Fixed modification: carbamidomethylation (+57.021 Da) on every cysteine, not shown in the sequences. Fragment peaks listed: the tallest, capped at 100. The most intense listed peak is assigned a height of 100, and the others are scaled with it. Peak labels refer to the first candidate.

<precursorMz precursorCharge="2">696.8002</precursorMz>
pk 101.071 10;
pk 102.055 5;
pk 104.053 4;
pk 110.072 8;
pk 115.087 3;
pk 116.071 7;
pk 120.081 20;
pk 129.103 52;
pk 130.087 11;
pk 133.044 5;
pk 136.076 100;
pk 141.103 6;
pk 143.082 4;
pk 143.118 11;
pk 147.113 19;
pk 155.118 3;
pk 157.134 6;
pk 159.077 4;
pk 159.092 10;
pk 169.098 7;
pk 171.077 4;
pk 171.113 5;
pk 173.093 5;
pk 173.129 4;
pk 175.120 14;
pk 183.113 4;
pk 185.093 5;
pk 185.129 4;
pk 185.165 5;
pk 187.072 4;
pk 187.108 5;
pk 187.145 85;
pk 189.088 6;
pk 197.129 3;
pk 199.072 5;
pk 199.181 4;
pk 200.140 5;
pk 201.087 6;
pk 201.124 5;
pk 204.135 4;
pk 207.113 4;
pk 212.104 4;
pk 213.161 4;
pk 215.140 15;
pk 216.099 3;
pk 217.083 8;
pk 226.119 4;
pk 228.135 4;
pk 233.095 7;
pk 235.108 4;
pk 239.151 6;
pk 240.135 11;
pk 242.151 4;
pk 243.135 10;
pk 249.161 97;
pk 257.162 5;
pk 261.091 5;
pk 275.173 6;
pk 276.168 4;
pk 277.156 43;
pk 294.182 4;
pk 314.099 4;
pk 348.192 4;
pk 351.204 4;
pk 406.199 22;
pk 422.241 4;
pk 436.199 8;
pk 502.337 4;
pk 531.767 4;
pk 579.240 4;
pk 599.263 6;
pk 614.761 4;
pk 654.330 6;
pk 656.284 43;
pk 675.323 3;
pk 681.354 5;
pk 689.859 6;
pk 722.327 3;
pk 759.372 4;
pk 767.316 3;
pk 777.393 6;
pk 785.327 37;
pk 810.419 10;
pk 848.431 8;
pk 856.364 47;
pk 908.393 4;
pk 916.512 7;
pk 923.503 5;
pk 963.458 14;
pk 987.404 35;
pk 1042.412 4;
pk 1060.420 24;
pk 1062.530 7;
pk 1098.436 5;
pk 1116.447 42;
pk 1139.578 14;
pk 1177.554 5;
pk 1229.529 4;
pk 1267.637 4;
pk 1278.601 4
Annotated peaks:
  102.055 immonium E
  104.053 immonium M
  133.044 immonium C(cam)
  136.076 immonium Y
  159.077 int. EG-CO
  173.093 int. AE-CO
  175.120 y1
  187.072 int. EG
  201.087 int. AE
  215.140 int. LE-CO
  233.095 int. EM-CO
  243.135 int. LE
  249.161 a2
  261.091 int. EM
  276.168 y2
  277.156 b2
  406.199 b3
  436.199 y3
  599.263 y4
  656.284 y5
  767.316 y6-H2O
  785.327 y6
  856.364 y7
  987.404 y8
  1098.436 y9-H2O
  1116.447 y9
  1229.529 y10
Shortlist:
#1 YLEMAEGYCTR (0.99)
Modified residues: only the fixed ones
Precursor error: +0.6 ppm
Intensity explained: 50%
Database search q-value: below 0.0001
Measured neutral mass: 1391.586 Da
Residues whose order the peaks leave open: none

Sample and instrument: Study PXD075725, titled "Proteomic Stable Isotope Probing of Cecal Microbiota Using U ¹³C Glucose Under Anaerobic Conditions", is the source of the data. Sample details: organism: mouse cecal microbiota; treatment: 100% U-13C glucose labelling; medium: deoxygenated M9 medium with 0.3 g/L sodium thioglycolate; setting: anaerobic incubation. Digested with trypsin. Instrument: Orbitrap Fusion Lumos; fragmentation: HCD.